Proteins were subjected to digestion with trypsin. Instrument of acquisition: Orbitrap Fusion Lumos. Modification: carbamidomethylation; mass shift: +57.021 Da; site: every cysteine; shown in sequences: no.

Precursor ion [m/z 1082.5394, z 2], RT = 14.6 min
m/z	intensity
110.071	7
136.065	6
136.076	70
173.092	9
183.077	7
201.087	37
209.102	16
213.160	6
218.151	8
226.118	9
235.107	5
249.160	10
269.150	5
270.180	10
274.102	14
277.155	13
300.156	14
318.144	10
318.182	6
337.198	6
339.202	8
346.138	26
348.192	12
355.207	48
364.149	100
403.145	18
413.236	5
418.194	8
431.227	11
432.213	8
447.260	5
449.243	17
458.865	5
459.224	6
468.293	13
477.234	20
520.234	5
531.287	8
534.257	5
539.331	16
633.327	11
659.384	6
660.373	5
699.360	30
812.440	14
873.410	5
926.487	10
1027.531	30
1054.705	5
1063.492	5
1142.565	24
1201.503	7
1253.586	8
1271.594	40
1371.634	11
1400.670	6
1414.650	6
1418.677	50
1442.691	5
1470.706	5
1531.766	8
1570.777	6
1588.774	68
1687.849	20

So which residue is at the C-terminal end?
That is lysine (K).

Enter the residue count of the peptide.
Peptide length = 19 residues.

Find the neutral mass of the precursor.
Neutral mass = 2 × (m/z − 1.00728) = 2163.064 Da.

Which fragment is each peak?
218.151 y2 +AK; 355.207 y3 +H; 468.293 y4 +I; 539.331 y5 +A; 699.360 y6 +C; 812.440 y7 +L; 926.487 y8 +N; 1027.531 y9 +T; 1142.565 y10 +D; 1271.594 y11 +E; 1418.677 y12 +F; 1531.766 y13 +L; 1588.774 y14 +G; 1687.849 y15 +V; 201.087 b2 +EA; 364.149 b3 +Y; 477.234 b4 +L; 633.327 b6 +VG; 337.198 y3-H2O; 1253.586 y11-H2O; 1400.670 y12-H2O; 1570.777 y14-H2O; 183.077 b2-H2O; 346.138 b3-H2O; 459.224 b4-H2O; 173.092 a2; 209.102 int. HA; 213.160 int. LV; 235.107 int. AY; 249.160 int. YL-CO; 270.180 int. LVG; 277.155 int. YL; 318.182 int. GLF; 348.192 int. AYL; 447.260 int. AYLV; 110.071 immonium H; 136.076 immonium Y

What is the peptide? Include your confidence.
EAYLVGLFEDTNLCAIHAK [confident]

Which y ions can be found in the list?
y2, y3, y4, y5, y6, y7, y8, y9, y10, y11, y12, y13, y14 and y15.

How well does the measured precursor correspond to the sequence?
m/z calculated: 1082.5408. Resulting error: -1.3 ppm.

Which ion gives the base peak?
m/z 364.149, ion b3, the first 3 residues (EAY), charge 1+.